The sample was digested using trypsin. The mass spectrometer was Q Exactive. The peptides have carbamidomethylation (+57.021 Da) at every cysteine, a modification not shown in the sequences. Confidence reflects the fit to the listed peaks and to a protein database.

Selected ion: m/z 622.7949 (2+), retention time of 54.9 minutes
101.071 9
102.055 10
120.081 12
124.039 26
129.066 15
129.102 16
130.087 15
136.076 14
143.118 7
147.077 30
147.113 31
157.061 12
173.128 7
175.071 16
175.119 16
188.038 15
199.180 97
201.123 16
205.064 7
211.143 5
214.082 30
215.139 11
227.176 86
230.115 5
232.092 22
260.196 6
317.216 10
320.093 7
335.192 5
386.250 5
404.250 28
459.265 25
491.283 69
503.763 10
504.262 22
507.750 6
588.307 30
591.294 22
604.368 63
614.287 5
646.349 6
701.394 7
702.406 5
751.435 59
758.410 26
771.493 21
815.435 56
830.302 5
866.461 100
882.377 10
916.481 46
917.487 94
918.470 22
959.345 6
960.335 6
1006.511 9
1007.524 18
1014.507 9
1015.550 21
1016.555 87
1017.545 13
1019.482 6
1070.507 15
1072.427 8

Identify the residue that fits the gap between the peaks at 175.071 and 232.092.
Peak-to-peak difference 57.021; matches glycine (G), residue mass 57.021.

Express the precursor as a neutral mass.
1243.575 Da, where the mass equals 2 times (m/z − 1.00728).

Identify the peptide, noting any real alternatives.
SSGM[+15.9949]DFLSSGIK
ID confidence: very high
Lower-ranked matches: -

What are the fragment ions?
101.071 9 ?
102.055 10 ?
120.081 12 Imm-F
124.039 26 ?
129.066 15 ?
129.102 16 y1-H2O
130.087 15 y1-NH3
136.076 14 ?
143.118 7 ?
147.077 30 a2
147.113 31 y1
157.061 12 b2-H2O
173.128 7 ?
175.071 16 b2
175.119 16 ?
188.038 15 ?
199.180 97 ?
201.123 16 ?
205.064 7 ?
211.143 5 ?
214.082 30 b3-H2O
215.139 11 ?
227.176 86 ?
230.115 5 ?
232.092 22 b3
260.196 6 y2
317.216 10 y3
320.093 7 int GM[+15.9949]D
335.192 5 ?
386.250 5 ?
404.250 28 y4
459.265 25 ?
491.283 69 y5
503.763 10 ?
504.262 22 ?
507.750 6 ?
588.307 30 ?
591.294 22 ?
604.368 63 y6
614.287 5 precursor-NH3 2+
646.349 6 ?
701.394 7 ?
702.406 5 ?
751.435 59 y7
758.410 26 ?
771.493 21 ?
815.435 56 ?
830.302 5 ?
866.461 100 y8
882.377 10 ?
916.481 46 ?
917.487 94 ?
918.470 22 ?
959.345 6 ?
960.335 6 ?
1006.511 9 ?
1007.524 18 ?
1014.507 9 ?
1015.550 21 ?
1016.555 87 ?
1017.545 13 ?
1019.482 6 ?
1070.507 15 y10
1072.427 8 ?
Likely also present: LIVTGGIEGQVR/2 at m/z 621.36, with 175.119 [y1] | 227.176 [b2] | 459.265 [y4] | 588.307 [y5] | 701.394 [y6] | 758.410 [y7] | 815.435 [y8] | 916.481 [y9] | 1015.550 [y10]